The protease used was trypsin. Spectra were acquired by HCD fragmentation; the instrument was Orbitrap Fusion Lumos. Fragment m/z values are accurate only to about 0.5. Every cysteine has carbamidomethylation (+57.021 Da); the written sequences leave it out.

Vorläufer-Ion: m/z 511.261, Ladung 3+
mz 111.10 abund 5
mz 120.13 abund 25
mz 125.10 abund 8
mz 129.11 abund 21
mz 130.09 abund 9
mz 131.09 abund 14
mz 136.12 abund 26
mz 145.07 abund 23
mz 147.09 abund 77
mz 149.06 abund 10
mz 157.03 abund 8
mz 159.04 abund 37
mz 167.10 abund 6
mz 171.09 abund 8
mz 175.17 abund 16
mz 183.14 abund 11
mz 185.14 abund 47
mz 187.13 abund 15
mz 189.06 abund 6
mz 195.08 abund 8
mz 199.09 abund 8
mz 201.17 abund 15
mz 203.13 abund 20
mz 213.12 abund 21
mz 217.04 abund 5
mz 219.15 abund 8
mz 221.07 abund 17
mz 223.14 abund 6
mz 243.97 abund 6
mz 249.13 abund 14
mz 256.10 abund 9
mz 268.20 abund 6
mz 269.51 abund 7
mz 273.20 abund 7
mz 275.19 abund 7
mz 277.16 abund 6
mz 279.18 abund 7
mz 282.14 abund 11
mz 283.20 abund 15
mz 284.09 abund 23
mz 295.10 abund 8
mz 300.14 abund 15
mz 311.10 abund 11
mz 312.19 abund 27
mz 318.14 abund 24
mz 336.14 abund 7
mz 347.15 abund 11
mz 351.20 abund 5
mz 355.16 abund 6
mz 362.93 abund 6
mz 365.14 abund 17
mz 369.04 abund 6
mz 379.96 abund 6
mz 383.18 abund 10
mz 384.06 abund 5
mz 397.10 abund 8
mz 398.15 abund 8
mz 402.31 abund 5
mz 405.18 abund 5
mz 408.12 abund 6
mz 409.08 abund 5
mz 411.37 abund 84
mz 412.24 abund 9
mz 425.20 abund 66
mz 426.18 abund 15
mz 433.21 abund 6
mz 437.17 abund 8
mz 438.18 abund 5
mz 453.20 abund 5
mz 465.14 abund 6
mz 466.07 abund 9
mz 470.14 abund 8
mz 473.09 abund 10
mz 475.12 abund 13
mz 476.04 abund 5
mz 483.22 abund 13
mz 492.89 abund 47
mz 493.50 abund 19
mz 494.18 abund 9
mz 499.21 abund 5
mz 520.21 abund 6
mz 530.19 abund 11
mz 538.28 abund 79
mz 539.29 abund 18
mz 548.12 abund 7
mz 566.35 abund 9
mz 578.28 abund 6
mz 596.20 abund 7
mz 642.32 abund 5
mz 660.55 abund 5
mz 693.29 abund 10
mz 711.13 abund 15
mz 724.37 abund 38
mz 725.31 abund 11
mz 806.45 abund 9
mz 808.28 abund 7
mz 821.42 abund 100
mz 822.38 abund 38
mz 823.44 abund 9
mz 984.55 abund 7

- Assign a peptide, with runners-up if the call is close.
  DPSTFYPWLIHR
Reliability: 99%

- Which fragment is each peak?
  821.42: y(6) | 411.37: y(6)++ | 538.28: y(4) | 425.20: y(3) | 492.89: y(7)++ | 185.14: a(2) | 822.38: y(6) iso1 | 724.37: y(5) | 159.04: imm. W | 312.19: y(2) | 136.12: imm. Y | 120.13: imm. F | 213.12: b(2) or y(3)++ | 539.29: y(4) iso1 | 175.17: y(1) | 426.18: y(3) iso1 | 300.14: b(3) | 530.19: b(5)-H2O | 347.15: b(6)-H2O++ | 725.31: y(5) iso1 | 566.35: y(8)++ | 295.10: y(2)-NH3 | 195.08: b(2)-H2O | 984.55: y(7) | 808.28: b(7) | 548.12: b(5) | 660.55: y(10)++

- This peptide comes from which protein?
  Homeobox protein EMX2 (Emx2, Q04744), residues 116 to 127.

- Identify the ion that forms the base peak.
  That peak, m/z 821.42, is y(6): the last 6 residues (PWLIHR), charge 1+.

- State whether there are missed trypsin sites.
  None present.